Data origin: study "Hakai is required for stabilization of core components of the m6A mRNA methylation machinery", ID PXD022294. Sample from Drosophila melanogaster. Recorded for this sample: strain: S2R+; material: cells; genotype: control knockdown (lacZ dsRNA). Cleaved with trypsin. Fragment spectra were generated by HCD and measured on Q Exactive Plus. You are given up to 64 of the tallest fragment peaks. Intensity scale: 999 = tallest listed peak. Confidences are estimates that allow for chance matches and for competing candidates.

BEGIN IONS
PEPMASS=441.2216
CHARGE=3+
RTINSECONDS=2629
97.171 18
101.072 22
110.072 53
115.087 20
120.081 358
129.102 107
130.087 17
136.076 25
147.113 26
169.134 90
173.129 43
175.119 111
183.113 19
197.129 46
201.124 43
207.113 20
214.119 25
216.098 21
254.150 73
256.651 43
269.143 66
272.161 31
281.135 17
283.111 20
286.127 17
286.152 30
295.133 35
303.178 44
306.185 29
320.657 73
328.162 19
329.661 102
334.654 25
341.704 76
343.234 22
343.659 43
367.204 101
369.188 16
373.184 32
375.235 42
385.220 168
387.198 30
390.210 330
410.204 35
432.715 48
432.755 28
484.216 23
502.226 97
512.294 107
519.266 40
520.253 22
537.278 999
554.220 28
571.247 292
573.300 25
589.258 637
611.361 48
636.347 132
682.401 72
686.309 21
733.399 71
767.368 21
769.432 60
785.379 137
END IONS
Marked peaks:
175.119 → y1
303.178 → y2
390.210 → y3
537.278 → y4
269.143 → y4 2+
636.347 → y5
733.399 → y6
367.204 → y6 2+
387.198 → b4
502.226 → b5
589.258 → b6
295.133 → b6 2+
686.309 → b7
343.659 → b7 2+
785.379 → b8
286.152 → y2-NH3
373.184 → y3-NH3
519.266 → y4-H2O
520.253 → y4-NH3
369.188 → b4-H2O
484.216 → b5-H2O
571.247 → b6-H2O
286.127 → b6-H2O 2+
334.654 → b7-H2O 2+
767.368 → b8-H2O
169.134 → int PV-CO
197.129 → int PV
216.098 → int SQ
101.072 → imm(Q)
120.081 → imm(F)
What it could be:
1. KGNSDSPVFSQR | very high, 99%
Chemical formula: C55H88N18O20
Calculated monoisotopic mass: 1320.6422 Da
Precursor mass error: +0.6 ppm
Cleavages seen: 8 of 11
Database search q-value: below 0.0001
Precursor neutral mass: 1320.643 Da